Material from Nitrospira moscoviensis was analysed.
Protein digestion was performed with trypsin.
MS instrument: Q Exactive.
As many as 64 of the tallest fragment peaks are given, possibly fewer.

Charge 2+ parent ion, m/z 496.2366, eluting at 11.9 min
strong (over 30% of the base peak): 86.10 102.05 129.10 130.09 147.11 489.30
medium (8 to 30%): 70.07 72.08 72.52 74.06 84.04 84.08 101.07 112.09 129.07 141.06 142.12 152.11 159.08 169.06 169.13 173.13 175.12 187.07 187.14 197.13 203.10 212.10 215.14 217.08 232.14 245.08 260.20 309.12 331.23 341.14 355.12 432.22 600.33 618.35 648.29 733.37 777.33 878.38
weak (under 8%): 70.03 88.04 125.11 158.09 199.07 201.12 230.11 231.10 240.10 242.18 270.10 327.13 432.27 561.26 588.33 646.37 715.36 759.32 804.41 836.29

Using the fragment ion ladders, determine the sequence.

The precursor at m/z 496.2366 with charge 2+ has a neutral mass of 990.459 Da.

y series, read from the C-terminus, beginning at water plus a proton (19.018):
y1 175.12: +156.10 = R
y2 232.14: +57.02 = G
y4 432.22: +200.08 = possibly A + E, or C + P
y5 561.26: +129.04 = E
y6 648.29: +87.03 = S
y7 777.33: +129.04 = E
y8 878.38: +101.05 = T
Remaining mass between the last y ion and MH+: 113.09 = L/I

Sequence with mass gaps: LTESE{200.08}GR. Leu and Ile weigh the same, so both are written L.

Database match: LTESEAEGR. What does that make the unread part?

Gap 200.08 -> AE (200.080)
Whole peptide: calculated 990.462 Da, measured 990.459.

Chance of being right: 0.99
Peaks accounted for: immonium T = 74.06, immonium E-18 = 84.04, immonium L/I = 86.10, immonium E = 102.05, immonium R-17 = 112.09, y1-17 = 158.09, y1 = 175.12, a2 = 187.14, b2-18 = 197.13, b2 = 215.14, y2 = 232.14, y4 = 432.22, y5 = 561.26, y6 = 648.29, y7-18 = 759.32, y7 = 777.33, y8 = 878.38
Looks chimeric with: EGADEGTALK (2+), giving y1 = 147.11, b2 = 187.07, y2 = 260.20, y3 = 331.23, y5 = 489.30, y6 = 618.35, y7 = 733.37, y8 = 804.41